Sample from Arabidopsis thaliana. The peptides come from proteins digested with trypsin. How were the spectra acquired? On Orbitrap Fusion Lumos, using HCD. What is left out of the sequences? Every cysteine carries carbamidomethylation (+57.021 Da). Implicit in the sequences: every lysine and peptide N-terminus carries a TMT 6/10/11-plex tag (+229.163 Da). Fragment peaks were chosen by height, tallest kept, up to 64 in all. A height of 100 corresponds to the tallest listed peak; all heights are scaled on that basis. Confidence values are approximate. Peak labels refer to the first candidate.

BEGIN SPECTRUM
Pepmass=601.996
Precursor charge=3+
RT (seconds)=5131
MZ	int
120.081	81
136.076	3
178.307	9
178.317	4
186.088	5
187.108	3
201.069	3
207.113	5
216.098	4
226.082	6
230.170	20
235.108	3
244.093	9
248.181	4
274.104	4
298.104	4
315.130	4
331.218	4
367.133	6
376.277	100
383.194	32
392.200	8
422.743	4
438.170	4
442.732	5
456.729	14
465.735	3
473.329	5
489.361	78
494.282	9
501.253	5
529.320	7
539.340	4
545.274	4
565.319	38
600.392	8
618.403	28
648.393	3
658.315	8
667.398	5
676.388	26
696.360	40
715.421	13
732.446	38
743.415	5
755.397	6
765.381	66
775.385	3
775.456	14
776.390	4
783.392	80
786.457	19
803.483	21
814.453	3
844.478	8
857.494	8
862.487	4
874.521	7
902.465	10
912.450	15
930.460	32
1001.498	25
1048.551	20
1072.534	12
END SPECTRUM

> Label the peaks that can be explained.
376.28 y1+ +K; 489.36 y2+ +L; 618.40 y3+ +E; 732.45 y4+ +N; 803.48 y5+ +A; 874.52 y6+ +A; 331.22 b1+ +T; 494.28 b2+ +Y; 565.32 b3+ +A; 696.36 b4+ +M; 783.39 b5+ +S; 930.46 b6+ +F; 1001.50 b7+ +A; 1072.53 b8+ +A; 600.39 y3-H2O+; 715.42 y4-NH3+; 786.46 y5-NH3+; 857.49 y6-NH3+; 765.38 b5-H2O+; 912.45 b6-H2O+; 755.40 a5+; 902.47 a6+; 186.09 AN internal; 207.11 YA-CO internal; 216.10 NE-CO internal; 226.08 NE-H2O internal; 235.11 YA internal; 244.09 NE internal; 315.13 ANE internal; 120.08 F immonium; 136.08 Y immonium; 230.17 cleaved tag

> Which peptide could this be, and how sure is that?
TYAMSFAANELK
Confidence in the match: 0.99
Also possible: none close

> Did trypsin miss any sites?
The peptide contains none.

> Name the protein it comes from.
Acyl-coenzyme A oxidase 3, peroxisomal (ACX3, P0CZ23), residues 392 to 403 (other genes whose proteins hold it: 2).